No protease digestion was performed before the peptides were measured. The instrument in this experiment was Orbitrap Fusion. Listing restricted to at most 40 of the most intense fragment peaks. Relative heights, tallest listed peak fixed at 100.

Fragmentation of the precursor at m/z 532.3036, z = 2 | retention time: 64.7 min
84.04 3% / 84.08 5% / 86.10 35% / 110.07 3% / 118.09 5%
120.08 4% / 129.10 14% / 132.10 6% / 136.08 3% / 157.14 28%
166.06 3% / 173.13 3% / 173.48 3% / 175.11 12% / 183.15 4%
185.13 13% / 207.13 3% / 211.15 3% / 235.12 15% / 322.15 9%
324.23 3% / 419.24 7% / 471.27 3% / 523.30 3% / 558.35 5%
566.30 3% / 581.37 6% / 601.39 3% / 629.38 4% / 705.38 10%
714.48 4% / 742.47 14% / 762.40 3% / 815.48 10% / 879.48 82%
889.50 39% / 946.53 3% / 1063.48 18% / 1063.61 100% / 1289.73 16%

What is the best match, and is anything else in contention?
AIPHPLIM(ox)GV
Est. probability: 99%
Other contenders: none found

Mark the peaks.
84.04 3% ? / 84.08 5% ? / 86.10 35% immonium L/I / 110.07 3% immonium H / 118.09 5% y1
120.08 4% ? / 129.10 14% ? / 132.10 6% ? / 136.08 3% ? / 157.14 28% a2
166.06 3% ? / 173.13 3% ? / 173.48 3% ? / 175.11 12% y2 / 183.15 4% internal IP-CO
185.13 13% b2 / 207.13 3% internal PH-CO / 211.15 3% internal IP / 235.12 15% internal PH / 322.15 9% y3
324.23 3% internal PLI / 419.24 7% b4 / 471.27 3% internal PLIM(ox) / 523.30 3% precursor-H2O(2+) / 558.35 5% internal PHPLI
566.30 3% ? / 581.37 6% y6-CH4SO / 601.39 3% a6 / 629.38 4% b6 / 705.38 10% internal PHPLIM(ox)
714.48 4% a7 / 742.47 14% b7 / 762.40 3% ? / 815.48 10% y8-CH4SO / 879.48 82% y8
889.50 39% b8 / 946.53 3% b9 / 1063.48 18% ? / 1063.61 100% precursor / 1289.73 16% ?

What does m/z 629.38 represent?
m/z 629.38 = b6; the first 6 residues (AIPHPL), charge 1+.

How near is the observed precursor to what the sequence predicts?
From the calculated m/z, 532.3021, an error of +2.9 ppm follows.

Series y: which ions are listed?
y1, y2, y3 and y8.

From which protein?
COP9 signalosome complex subunit 2 (COPS2, P61201), residues 227 to 236.